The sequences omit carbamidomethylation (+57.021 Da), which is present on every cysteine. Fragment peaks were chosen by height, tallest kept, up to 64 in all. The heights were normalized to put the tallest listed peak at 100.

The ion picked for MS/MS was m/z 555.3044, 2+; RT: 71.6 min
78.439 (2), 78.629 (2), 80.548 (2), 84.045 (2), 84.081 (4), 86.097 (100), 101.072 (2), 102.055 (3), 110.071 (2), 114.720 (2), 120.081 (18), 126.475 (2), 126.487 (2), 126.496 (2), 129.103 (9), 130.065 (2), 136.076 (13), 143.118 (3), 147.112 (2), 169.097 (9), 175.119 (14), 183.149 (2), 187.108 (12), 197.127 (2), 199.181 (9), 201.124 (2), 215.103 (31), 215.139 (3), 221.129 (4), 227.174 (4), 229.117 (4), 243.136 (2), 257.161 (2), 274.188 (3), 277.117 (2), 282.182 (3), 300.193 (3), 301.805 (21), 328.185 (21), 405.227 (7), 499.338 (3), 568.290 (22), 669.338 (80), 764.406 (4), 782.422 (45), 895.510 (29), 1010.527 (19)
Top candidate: VDLLTYMVR - 0.99
Monoisotopic mass: 1108.5951 Da | Error: -0.7 ppm | Bonds covered: 8 of 8 | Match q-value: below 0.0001 | Protein: Cystathionine beta-synthase (SMACR_09602, A0A8S8ZJL7) | Residues: 516-524 | Neutral mass: 1108.594 Da | Order not fixed by the main ion series: none
What each peak is:
86.10  immonium L/I
136.08  immonium Y
175.12  y1
187.11  a2
197.13  internal-LT-H2O
199.18  internal-LL-CO
201.12  internal-DL-CO
215.10  b2
215.14  internal-LT
227.17  internal-LL
229.12  internal-DL
257.16  y2-NH3
274.19  y2
300.19  a3
328.19  b3
405.23  y3
568.29  y4
669.34  y5
764.41  y6-H2O
782.42  y6
895.51  y7
1010.53  y8

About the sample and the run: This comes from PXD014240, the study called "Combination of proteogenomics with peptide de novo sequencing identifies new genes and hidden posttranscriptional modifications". The sample material stems from Sordaria macrospora. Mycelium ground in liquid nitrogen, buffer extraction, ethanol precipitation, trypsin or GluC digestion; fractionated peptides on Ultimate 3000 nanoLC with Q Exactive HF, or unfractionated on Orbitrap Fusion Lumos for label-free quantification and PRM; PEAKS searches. The peptides result from digestion with trypsin.